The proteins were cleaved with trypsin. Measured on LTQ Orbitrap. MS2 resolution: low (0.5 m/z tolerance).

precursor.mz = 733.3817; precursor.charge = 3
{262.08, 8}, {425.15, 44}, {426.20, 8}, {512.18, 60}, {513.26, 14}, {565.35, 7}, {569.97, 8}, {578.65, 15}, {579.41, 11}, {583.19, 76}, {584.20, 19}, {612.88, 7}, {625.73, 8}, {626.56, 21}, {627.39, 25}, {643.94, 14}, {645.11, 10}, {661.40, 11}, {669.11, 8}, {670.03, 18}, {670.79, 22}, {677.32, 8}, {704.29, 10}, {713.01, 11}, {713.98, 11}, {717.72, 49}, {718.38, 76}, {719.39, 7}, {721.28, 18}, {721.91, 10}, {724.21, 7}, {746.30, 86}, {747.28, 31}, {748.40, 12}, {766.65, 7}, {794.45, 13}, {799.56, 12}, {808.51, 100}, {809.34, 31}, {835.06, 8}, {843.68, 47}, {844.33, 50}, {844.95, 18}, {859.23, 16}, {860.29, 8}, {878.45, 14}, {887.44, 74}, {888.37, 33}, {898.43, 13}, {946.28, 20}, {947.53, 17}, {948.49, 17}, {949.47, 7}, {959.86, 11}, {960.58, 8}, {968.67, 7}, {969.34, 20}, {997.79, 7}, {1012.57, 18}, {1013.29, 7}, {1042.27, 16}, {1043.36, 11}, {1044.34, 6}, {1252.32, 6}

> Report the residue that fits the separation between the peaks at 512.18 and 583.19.
The spacing comes out at 71.01. That corresponds to alanine (A), residue mass 71.04.

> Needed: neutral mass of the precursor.
From (m/z − 1.00728) × 3 we get 2197.123 Da.

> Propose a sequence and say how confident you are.
FGVVYHPIEPLSLYASYSR [confident, 99%]

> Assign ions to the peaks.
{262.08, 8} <y2>, {425.15, 44} <y3>, {426.20, 8} <y3 13C>, {512.18, 60} <y4>, {513.26, 14} <y4 13C>, {565.35, 7} <y5-H2O>, {569.97, 8} <unassigned>, {578.65, 15} <y10^2>, {579.41, 11} <unassigned>, {583.19, 76} <y5>, {584.20, 19} <y5 13C>, {612.88, 7} <unassigned>, {625.73, 8} <unassigned>, {626.56, 21} <unassigned>, {627.39, 25} <unassigned>, {643.94, 14} <unassigned>, {645.11, 10} <unassigned>, {661.40, 11} <b12-H2O^2>, {669.11, 8} <unassigned>, {670.03, 18} <unassigned>, {670.79, 22} <b12^2>, {677.32, 8} <unassigned>, {704.29, 10} <unassigned>, {713.01, 11} <unassigned>, {713.98, 11} <unassigned>, {717.72, 49} <unassigned>, {718.38, 76} <unassigned>, {719.39, 7} <unassigned>, {721.28, 18} <unassigned>, {721.91, 10} <unassigned>, {724.21, 7} <unassigned>, {746.30, 86} <y6>, {747.28, 31} <y6 13C>, {748.40, 12} <unassigned>, {766.65, 7} <unassigned>, {794.45, 13} <unassigned>, {799.56, 12} <b14-H2O^2>, {808.51, 100} <b14^2>, {809.34, 31} <unassigned>, {835.06, 8} <b15-H2O^2>, {843.68, 47} <unassigned>, {844.33, 50} <b15^2>, {844.95, 18} <unassigned>, {859.23, 16} <y7>, {860.29, 8} <y7 13C>, {878.45, 14} <b16-H2O^2>, {887.44, 74} <b16^2>, {888.37, 33} <unassigned>, {898.43, 13} <y15^2>, {946.28, 20} <y8>, {947.53, 17} <unassigned>, {948.49, 17} <unassigned>, {949.47, 7} <unassigned>, {959.86, 11} <unassigned>, {960.58, 8} <unassigned>, {968.67, 7} <unassigned>, {969.34, 20} <b17^2>, {997.79, 7} <y17^2>, {1012.57, 18} <b18^2>, {1013.29, 7} <unassigned>, {1042.27, 16} <unassigned>, {1043.36, 11} <unassigned>, {1044.34, 6} <unassigned>, {1252.32, 6} <unassigned>